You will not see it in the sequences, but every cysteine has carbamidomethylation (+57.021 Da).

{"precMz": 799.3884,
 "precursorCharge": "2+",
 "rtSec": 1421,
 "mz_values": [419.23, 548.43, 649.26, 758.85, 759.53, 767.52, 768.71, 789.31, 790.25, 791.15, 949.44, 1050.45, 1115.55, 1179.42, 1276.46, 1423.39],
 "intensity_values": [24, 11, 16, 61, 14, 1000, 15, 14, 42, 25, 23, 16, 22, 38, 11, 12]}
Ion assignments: [(1179.42, "y10"), (419.23, "b3 +RFD"), (790.25, "precursor-H2O^2+")]
ID: RFDETNGETILM(+15.99)R
Probability: 90%
Mods: oxidation on M12
Calculated monoisotopic mass: 1596.7566 Da
Bond coverage: 1 of 12
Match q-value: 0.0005
Protein match: Aspartyl/glutamyl-tRNA(Asn/Gln) amidotransferase subunit B (gatB, A0A2T5IMB8)
Position in protein: 248-260
Organism: Trichococcus patagoniensis

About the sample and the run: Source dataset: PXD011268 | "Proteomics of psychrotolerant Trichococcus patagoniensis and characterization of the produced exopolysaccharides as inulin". Source species: Trichococcus patagoniensis. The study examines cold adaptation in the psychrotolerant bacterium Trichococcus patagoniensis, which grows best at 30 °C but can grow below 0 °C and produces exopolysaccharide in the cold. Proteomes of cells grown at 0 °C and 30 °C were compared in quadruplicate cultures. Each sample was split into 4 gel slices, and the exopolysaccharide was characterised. The sample: strain: DSM 18806T; material: cells; treatment: growth at 30 °C; extract: French press lysate, in-gel tryptic digest; fraction: gel slice b. The digestion used trypsin. Instrument: LTQ Orbitrap (fragmentation by CID). The fragment scans are low resolution (about ±0.5 m/z).